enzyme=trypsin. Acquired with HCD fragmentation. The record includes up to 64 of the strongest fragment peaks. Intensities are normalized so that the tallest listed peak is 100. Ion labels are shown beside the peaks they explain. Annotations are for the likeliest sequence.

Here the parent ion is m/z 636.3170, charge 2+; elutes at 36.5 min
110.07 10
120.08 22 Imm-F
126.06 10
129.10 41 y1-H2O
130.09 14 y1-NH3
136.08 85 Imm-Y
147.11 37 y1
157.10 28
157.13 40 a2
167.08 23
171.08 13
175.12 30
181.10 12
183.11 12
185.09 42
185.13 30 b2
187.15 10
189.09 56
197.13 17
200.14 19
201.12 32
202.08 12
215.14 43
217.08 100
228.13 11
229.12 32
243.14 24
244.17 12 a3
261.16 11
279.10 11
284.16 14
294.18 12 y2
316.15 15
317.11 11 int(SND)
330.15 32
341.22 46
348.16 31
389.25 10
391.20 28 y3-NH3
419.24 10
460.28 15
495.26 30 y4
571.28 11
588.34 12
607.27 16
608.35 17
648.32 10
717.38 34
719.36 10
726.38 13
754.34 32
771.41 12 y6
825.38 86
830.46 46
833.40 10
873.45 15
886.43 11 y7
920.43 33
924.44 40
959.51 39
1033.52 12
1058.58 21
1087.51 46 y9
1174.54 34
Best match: LASNDYISNFK (almost certain)
Precursor error: +0.1 ppm
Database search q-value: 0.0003
Measured neutral mass: 1270.619 Da
Stretches of unproven order: L1-A2, S3-N4, Y6-I7, S8-N9